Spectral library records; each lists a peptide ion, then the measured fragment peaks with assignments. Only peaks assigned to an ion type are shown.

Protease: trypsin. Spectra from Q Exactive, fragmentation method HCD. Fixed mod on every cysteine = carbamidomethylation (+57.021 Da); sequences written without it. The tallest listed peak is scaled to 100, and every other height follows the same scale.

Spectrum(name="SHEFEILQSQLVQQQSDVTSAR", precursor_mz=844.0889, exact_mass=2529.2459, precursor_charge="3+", mz=[101.072, 216.098, 228.135, 434.237, 533.303, 630.251, 648.334, 656.832, 657.330, 735.363, 743.338, 856.422, 863.436, 984.475, 991.478, 1102.516, 1119.542, 1181.561, 1199.566, 1218.603, 1312.661, 1411.710], intensity=[41, 26, 26, 38, 24, 32, 26, 24, 25, 68, 75, 47, 87, 31, 74, 45, 100, 33, 29, 51, 24, 38], label=["Q immonium", "int QS", "int VQ", "y(4)", "y(5)", "b(5)", "y(6)", "b(11)²⁺", "b(11)²⁺+i", "y(7)", "b(6)", "b(7)", "y(8)", "b(8)", "y(9)", "y(10)-NH3", "y(10)", "b(10)-H2O", "b(10)", "y(11)", "b(11)", "b(12)"])
Estimated probability: 0.99